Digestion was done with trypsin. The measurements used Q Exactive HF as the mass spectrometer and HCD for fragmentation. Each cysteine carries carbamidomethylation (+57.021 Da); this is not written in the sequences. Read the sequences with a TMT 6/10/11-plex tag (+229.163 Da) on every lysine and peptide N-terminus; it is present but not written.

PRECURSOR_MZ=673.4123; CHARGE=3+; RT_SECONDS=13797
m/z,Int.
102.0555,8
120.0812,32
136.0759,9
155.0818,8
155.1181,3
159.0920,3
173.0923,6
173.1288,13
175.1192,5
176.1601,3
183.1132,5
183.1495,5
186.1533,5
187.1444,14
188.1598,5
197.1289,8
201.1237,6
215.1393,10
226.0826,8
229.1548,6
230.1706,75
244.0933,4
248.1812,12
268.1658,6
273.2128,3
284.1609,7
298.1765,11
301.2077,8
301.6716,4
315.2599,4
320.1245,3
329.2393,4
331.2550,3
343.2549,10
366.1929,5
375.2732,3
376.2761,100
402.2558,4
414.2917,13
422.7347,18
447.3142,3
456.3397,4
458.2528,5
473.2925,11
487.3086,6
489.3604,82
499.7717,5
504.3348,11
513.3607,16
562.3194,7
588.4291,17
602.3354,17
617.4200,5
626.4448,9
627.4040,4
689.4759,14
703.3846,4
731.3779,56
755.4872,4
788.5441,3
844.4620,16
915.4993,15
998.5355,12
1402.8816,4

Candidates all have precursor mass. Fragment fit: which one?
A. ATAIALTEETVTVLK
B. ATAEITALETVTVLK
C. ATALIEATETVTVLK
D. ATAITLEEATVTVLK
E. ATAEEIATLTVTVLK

Answer: E

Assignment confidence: very strong
Fragment assignments:
376.28,y(1)
489.36,y(2)
588.43,y(3)
689.48,y(4)
788.54,y(5)
301.21,b(1)
402.26,b(2)
473.29,b(3)
602.34,b(4)
731.38,b(5)
844.46,b(6)
915.50,b(7)
998.54,b(8)-H2O
273.21,a(1)
703.38,a(5)
155.08,int(TA-H2O)
173.09,int(TA)
173.13,int(TV-CO)
183.11,int(TV-H2O)
187.14,int(TL-CO)
197.13,int(TL-H2O)
201.12,int(TV)
215.14,int(TL)
102.06,immonium E
230.17,cleaved tag